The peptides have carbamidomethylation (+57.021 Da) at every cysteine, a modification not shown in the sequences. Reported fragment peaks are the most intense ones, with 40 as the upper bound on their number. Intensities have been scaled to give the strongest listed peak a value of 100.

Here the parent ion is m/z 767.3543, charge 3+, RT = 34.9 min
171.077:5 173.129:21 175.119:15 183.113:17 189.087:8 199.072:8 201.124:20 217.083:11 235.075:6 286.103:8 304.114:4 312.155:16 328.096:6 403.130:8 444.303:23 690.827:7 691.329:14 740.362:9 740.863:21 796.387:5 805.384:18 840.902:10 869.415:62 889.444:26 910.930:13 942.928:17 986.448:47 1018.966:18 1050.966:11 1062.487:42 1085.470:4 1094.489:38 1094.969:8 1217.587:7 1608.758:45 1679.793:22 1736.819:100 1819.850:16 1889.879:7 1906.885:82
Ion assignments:
| m/z | ion |
|---|---|
| 173.129 | a_2+ |
| 175.119 | y_1+ |
| 183.113 | b_2-H2O+ |
| 189.087 | internal SE-CO |
| 199.072 | internal SE-H2O |
| 201.124 | b_2+ |
| 217.083 | internal SE |
| 235.075 | internal SM[Oxidation] |
| 286.103 | internal SES-H2O |
| 304.114 | internal SES |
| 312.155 | b_3-H2O+ |
| 444.303 | y_3+ |
| 690.827 | y_11++ |
| 740.362 | y_12++ |
| 889.444 | y_7+ |
| 1085.470 | y_19-NH3++ |
| 1217.587 | y_10+ |
| 1608.758 | y_13+ |
| 1679.793 | y_14+ |
| 1736.819 | y_15+ |
| 1819.850 | y_16-CH4SO+ |
| 1906.885 | y_17-CH4SO+ |
Likeliest peptide: ISESM[Oxidation]GAEVYNVDENSDLRR
Reliability: very high
Modifications: oxidation on M5
Chemical formula: C93H150N28O38S
Monoisotopic mass: 2299.0387 Da
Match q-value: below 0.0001
Source protein: V-type proton ATPase subunit a (SMACR_08441, A0A8S8ZFZ8)
Location: 182-201
Order not shown by the fragments: I1-S2, E3-M5, N11-D13, E14-D17, L18-R19

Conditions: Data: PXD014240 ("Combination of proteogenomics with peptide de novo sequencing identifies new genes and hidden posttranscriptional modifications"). The sample under study is from Sordaria macrospora. Experimental condition: strain: R19027 (wild type); genotype: wild type; genome: PRJNA391581; material: mycelium; time: 7 days; medium: BMM liquid medium; method: trypsin digestion, pH 8. Proteins were cut into peptides with trypsin.